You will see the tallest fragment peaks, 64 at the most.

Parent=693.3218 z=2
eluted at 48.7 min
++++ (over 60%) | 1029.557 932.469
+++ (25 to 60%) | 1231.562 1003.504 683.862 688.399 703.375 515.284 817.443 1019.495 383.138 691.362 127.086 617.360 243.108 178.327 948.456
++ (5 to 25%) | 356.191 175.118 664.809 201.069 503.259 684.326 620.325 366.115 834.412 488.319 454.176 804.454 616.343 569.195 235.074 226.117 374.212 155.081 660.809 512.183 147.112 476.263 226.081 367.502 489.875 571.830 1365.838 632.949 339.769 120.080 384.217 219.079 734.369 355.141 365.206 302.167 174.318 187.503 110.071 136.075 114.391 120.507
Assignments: 932.469 = y8, 1231.562 = y10, 1003.504 = y9, 688.399 = y6, 817.443 = y7, 383.138 = b3, 127.086 = a2, 617.360 = y5, 175.118 = y1, 664.809 = y11++, 488.319 = y4, 454.176 = b4, 155.081 = b2, 512.183 = int PC(nem)AD, 355.141 = a3
Candidate: GPC(nem)ADEAETIVR
Chance of being right: 99%
Mods: N-ethylmaleimide on C3 | Mass error: -0.2 ppm | Backbone bonds with an ion: 9 of 11 | Measured neutral mass: 1384.629 Da | Order not shown by the fragments: T9-V11

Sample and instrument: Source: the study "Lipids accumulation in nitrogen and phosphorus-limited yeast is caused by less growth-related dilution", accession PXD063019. The study's record names Yarrowia lipolytica and Rhodotorula toruloides. Sample details: strain: IFO0880; material: cells; method: label-free data-dependent acquisition, Orbitrap Fusion Lumos. Enzyme used for proteolysis: trypsin. Tandem mass spectra were obtained by HCD.